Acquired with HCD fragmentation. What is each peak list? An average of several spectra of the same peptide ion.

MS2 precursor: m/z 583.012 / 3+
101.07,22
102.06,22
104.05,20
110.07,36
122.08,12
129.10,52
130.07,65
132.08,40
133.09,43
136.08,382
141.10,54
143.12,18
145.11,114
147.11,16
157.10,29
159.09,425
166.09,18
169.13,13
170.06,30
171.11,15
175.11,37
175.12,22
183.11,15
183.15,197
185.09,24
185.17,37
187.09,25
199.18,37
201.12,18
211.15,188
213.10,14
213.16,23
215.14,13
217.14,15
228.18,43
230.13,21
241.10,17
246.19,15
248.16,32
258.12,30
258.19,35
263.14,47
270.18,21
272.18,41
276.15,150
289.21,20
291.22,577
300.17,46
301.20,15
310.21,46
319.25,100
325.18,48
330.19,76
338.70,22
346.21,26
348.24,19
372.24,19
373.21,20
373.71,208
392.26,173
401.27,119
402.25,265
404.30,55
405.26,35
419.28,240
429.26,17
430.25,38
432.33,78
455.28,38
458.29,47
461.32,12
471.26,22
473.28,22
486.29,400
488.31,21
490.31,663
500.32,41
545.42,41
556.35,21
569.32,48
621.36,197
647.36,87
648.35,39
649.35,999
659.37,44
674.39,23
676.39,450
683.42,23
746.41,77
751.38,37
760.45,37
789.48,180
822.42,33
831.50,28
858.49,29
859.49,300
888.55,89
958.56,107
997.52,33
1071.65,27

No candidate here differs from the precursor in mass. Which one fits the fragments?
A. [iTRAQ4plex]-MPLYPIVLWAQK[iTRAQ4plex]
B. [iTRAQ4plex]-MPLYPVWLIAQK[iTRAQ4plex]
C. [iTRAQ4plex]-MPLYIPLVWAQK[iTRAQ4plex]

Result: A, [iTRAQ4plex]-MPLYPIVLWAQK[iTRAQ4plex].

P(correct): 99%
Matched peaks: y1+ 291.22 | y2+ 419.28 | y3+ 490.31 | y4+ 676.39 | y4++ 338.70 | y5+ 789.48 | y6+ 888.55 | b1+ 276.15 | b2+ 373.21 | b3+ 486.29 | b4+ 649.35 | b5+ 746.41 | b6+ 859.49 | b7+ 958.56 | b8+ 1071.65 | y2-H2O+ 401.27 | y2-NH3+ 402.25 | y3-NH3+ 473.28 | y4-NH3+ 659.37 | y4-NH3++ 330.19 | a1+ 248.16 | a3+ 458.29 | a4+ 621.36 | a6+ 831.50 | internal-PL-CO 183.15 | internal-IV-CO 185.17 | internal-PL 211.15 | internal-IV 213.16 | internal-WA-CO 230.13 | internal-WA 258.12 | internal-LW-CO 272.18 | internal-LW 300.17 | internal-PIV 310.21 | internal-PLYP 471.26 | internal-PLYPIV 683.42 | Imm-Q 101.07 | Imm-M 104.05 | Imm-Y 136.08 | Imm-W 159.09 | whole tag 145.11